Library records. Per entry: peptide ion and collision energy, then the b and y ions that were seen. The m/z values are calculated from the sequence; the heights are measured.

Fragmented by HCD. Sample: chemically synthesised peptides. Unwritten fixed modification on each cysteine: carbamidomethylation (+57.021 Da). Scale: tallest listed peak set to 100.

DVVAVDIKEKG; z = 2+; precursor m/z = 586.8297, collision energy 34
BEGIN PEAKS
- 204.1343, Intensität 10 = y2
- 215.1026, Intensität 100 = b2
- 314.1711, Intensität 43 = b3
- 333.1768, Intensität 8 = y3
- 345.1951, Intensität 2 = y6²⁺
- 385.2082, Intensität 32 = b4
- 394.7292, Intensität 9 = y7²⁺
- 430.2478, Intensität 11 = y8²⁺
- 461.2718, Intensität 27 = y4
- 479.7820, Intensität 14 = y9²⁺
- 484.2766, Intensität 2 = b5
- 574.3559, Intensität 23 = y5
- 599.3035, Intensität 1 = b6
- 689.3828, Intensität 34 = y6
- 788.4512, Intensität 33 = y7
- 859.4883, Intensität 53 = y8
- 958.5568, Intensität 24 = y9
- 969.5251, Intensität 1 = b9
END PEAKS

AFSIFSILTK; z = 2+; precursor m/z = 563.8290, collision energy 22
BEGIN PEAKS
- 147.1128, Intensität 1 = y1
- 219.1128, Intensität 21 = b2
- 248.1605, Intensität 3 = y2
- 306.1448, Intensität 16 = b3
- 361.2445, Intensität 2 = y3
- 419.2289, Intensität 11 = b4
- 454.7762, Intensität 3 = y8²⁺
- 474.3286, Intensität 2 = y4
- 528.3104, Intensität 6 = y9²⁺
- 561.3607, Intensität 10 = y5
- 566.2973, Intensität 2 = b5
- 708.4291, Intensität 100 = y6
- 821.5131, Intensität 9 = y7
- 908.5452, Intensität 47 = y8
END PEAKS

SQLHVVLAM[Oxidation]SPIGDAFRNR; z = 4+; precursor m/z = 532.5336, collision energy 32
BEGIN PEAKS
- 175.1190, Intensität 4 = y1
- 216.0979, Intensität 7 = b2
- 289.1619, Intensität 2 = y2
- 329.1819, Intensität 2 = b3
- 332.1879, Intensität 23 = y5²⁺
- 332.6925, Intensität 10 = b6²⁺
- 349.1894, Intensität 15 = y9³⁺
- 389.2345, Intensität 3 = b7²⁺
- 389.7014, Intensität 1 = y6²⁺
- 418.2121, Intensität 18 = y7²⁺
- 424.7531, Intensität 5 = b8²⁺
- 466.2408, Intensität 13 = b4
- 474.7541, Intensität 19 = y8²⁺
- 498.2708, Intensität 3 = b9²⁺
- 523.2805, Intensität 100 = y9²⁺
- 565.3093, Intensität 22 = b5
- 566.7965, Intensität 79 = y10²⁺
- 600.3176, Intensität 3 = y16³⁺
- 640.3142, Intensität 21 = y11²⁺
- 663.3685, Intensität 5 = y5
- 664.3777, Intensität 36 = b6
- 675.8328, Intensität 12 = y12²⁺
- 732.3748, Intensität 3 = y13²⁺
- 732.8794, Intensität 3 = b14²⁺
- 777.4617, Intensität 20 = b7
- 781.9090, Intensität 2 = y14²⁺
- 831.4432, Intensität 3 = y15²⁺
- 835.4169, Intensität 2 = y7
- 848.4988, Intensität 22 = b8
- 995.5342, Intensität 2 = b9
END PEAKS

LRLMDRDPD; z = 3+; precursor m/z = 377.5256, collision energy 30
BEGIN PEAKS
- 134.0448, Intensität 3 = y1
- 231.0975, Intensität 10 = y2
- 270.1924, Intensität 20 = b2
- 315.1756, Intensität 2 = b5²⁺
- 346.1245, Intensität 1 = y3
- 383.2765, Intensität 17 = b3
- 393.2262, Intensität 11 = b6²⁺
- 450.7396, Intensität 100 = b7²⁺
- 499.2660, Intensität 9 = b8²⁺
- 502.2256, Intensität 9 = y4
- 509.2427, Intensität 13 = y8²⁺
- 514.3170, Intensität 3 = b4
- 617.2526, Intensität 24 = y5
- 629.3439, Intensität 5 = b5
- 748.2930, Intensität 3 = y6
END PEAKS

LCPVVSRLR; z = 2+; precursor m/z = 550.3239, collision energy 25
BEGIN PEAKS
- 175.1190, Intensität 14 = y1
- 274.1220, Intensität 37 = b2
- 288.2030, Intensität 2 = y2
- 413.7665, Intensität 100 = y7²⁺
- 470.2432, Intensität 2 = b4
- 493.7818, Intensität 23 = y8²⁺
- 531.3362, Intensität 6 = y4
- 630.4045, Intensität 6 = y5
- 729.4730, Intensität 2 = y6
- 812.4447, Intensität 1 = b7
- 826.5258, Intensität 45 = y7
- 925.5288, Intensität 8 = b8
END PEAKS

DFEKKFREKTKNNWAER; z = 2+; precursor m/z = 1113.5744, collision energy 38
BEGIN PEAKS
- 175.1190, Intensität 100 = y1
- 263.1026, Intensität 26 = b2
- 304.1616, Intensität 12 = y2
- 375.1987, Intensität 15 = y3
- 392.1452, Intensität 12 = b3
- 561.2780, Intensität 18 = y4
- 648.3351, Intensität 9 = b5
- 675.3209, Intensität 12 = y5
- 716.3762, Intensität 3 = y11²⁺
- 719.3961, Intensität 3 = b11²⁺
- 776.4175, Intensität 6 = b12²⁺
- 789.3638, Intensität 15 = y6
- 789.9104, Intensität 9 = y12²⁺
- 795.4036, Intensität 12 = b6
- 833.4390, Intensität 3 = b13²⁺
- 853.9579, Intensität 9 = y13²⁺
- 918.0054, Intensität 56 = y14²⁺
- 926.4786, Intensität 6 = b14²⁺
- 951.5047, Intensität 9 = b7
- 961.9972, Intensität 9 = b15²⁺
- 982.5267, Intensität 6 = y15²⁺
- 1018.5065, Intensität 21 = y8
- 1026.5186, Intensität 6 = b16²⁺
- 1056.0609, Intensität 88 = y16²⁺
- 1080.5472, Intensität 3 = b8
- 1146.6014, Intensität 24 = y9
- 1208.6422, Intensität 6 = b9
- 1275.6440, Intensität 21 = y10
- 1437.7849, Intensität 3 = b11
END PEAKS

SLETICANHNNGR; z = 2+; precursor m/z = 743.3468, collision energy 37
BEGIN PEAKS
- 175.1190, Intensität 23 = y1
- 201.1234, Intensität 63 = b2
- 232.1404, Intensität 9 = y2
- 330.1660, Intensität 21 = b3
- 431.2137, Intensität 17 = b4
- 460.2263, Intensität 19 = y4
- 471.7016, Intensität 19 = y8²⁺
- 597.2852, Intensität 16 = y5
- 711.3281, Intensität 32 = y6
- 782.3652, Intensität 40 = y7
- 942.3959, Intensität 100 = y8
- 1055.4800, Intensität 34 = y9
- 1156.5276, Intensität 25 = y10
- 1285.5702, Intensität 24 = y11
END PEAKS